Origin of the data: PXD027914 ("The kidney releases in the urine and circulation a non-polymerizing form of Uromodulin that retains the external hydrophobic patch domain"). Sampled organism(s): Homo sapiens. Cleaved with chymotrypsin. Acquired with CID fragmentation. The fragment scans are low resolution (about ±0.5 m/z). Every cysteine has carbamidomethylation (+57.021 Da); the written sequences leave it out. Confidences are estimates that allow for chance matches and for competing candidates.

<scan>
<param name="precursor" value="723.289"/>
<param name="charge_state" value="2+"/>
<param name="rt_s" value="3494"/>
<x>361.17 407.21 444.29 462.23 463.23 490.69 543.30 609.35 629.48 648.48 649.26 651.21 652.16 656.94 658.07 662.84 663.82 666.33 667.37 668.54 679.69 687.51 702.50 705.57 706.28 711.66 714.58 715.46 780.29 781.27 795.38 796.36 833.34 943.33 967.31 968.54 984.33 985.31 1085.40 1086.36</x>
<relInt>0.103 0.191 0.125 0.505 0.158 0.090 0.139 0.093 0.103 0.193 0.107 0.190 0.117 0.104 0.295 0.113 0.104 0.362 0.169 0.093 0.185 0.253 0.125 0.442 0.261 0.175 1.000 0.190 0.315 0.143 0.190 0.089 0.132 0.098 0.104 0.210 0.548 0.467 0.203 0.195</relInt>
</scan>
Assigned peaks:
- y4, 361.17
- y5 +T, 462.23
- y6 +F, 609.35
- y7 +G, 666.33
- y8 +E, 795.38
- b5, 651.21
- b6 +E, 780.29
- b8 +GF, 984.33
- b9 +T, 1085.40
- b8-NH3, 967.31
- prec-H2O^2, 714.58
- y5 iso1, 463.23
- y7 iso1, 667.37
- b6 iso1, 781.27
- y8 iso1, 796.36
Peptide candidates:
1. TCTCQEGFTGDGL, 90%
Elemental formula: C57H88N16O24S2
Calculated monoisotopic mass: 1444.5599 Da
Cleavages seen: 5 of 12
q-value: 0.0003
Protein: Uromodulin (UMOD, P07911)
Position in protein: 49-61
Termini: one end was not made by the enzyme
Order not shown by the fragments: T1-Q5, G10-L13